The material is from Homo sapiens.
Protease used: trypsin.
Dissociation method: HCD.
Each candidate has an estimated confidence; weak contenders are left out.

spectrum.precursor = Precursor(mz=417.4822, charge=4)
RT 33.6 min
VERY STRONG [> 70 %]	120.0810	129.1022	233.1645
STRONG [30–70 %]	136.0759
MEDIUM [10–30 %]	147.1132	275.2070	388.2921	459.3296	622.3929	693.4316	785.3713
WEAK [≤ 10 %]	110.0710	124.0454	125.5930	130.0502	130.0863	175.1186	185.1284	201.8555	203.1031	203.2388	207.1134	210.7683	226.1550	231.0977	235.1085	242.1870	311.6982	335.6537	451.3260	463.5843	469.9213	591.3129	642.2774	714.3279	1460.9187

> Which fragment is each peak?
147.1132 (y1 +K), 275.2070 (y2 +K), 388.2921 (y3 +L), 459.3296 (y4 +A), 622.3929 (y5 +Y), 311.6982 (y5++), 693.4316 (y6 +A), 591.3129 (y10++), 129.1022 (y1-H2O), 130.0863 (y1-NH3), 233.1645 (a2), 185.1284 (AL internal), 203.1031 (TE-CO internal), 207.1134 (AY-CO internal), 226.1550 (PK internal), 231.0977 (TE internal), 235.1085 (AY internal), 242.1870 (LK internal), 714.3279 (PKTEEE internal), 120.0810 (immonium F), 136.0759 (immonium Y)

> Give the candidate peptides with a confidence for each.
FIPKTEEEAYALKK (0.99)

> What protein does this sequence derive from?
Carboxypeptidase A6 (CPA6, Q8N4T0), residues 45 to 58.